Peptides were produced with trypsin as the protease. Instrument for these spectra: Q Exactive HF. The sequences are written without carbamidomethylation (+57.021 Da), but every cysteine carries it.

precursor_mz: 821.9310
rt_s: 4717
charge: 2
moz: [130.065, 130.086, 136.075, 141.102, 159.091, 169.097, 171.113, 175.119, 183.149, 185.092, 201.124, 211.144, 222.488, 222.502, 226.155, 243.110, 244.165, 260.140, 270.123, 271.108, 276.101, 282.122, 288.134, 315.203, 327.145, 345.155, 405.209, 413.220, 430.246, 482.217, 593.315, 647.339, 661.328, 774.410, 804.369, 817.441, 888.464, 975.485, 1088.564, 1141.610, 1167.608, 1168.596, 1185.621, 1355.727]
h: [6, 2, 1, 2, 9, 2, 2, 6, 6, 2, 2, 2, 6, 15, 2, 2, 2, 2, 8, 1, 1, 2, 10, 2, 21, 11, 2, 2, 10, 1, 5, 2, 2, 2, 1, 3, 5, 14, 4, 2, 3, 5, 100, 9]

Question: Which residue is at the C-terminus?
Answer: R, that is, arginine.

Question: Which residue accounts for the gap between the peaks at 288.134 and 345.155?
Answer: A residue mass of 57.021, that of glycine (G), matches the observed gap of 57.021.

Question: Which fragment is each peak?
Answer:
m/z 159.091: W immonium
m/z 171.113: int GI
m/z 175.119: y1
m/z 183.149: int IP-CO
m/z 201.124: int LS
m/z 211.144: int IP
m/z 260.140: a2
m/z 270.123: b2-H2O
m/z 288.134: b2
m/z 327.145: b3-H2O
m/z 345.155: b3
m/z 405.209: y3
m/z 593.315: y10^2
m/z 661.328: y5
m/z 774.410: y6
m/z 975.485: y8
m/z 1088.564: y9
m/z 1167.608: y10-H2O
m/z 1168.596: y10-NH3
m/z 1185.621: y10
m/z 1355.727: y12

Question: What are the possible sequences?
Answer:
* WTGIPLSNLQQTER (almost certain)

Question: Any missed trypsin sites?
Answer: None present.

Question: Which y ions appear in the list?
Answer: y1, y3, y5, y6, y8, y9, y10 and y12.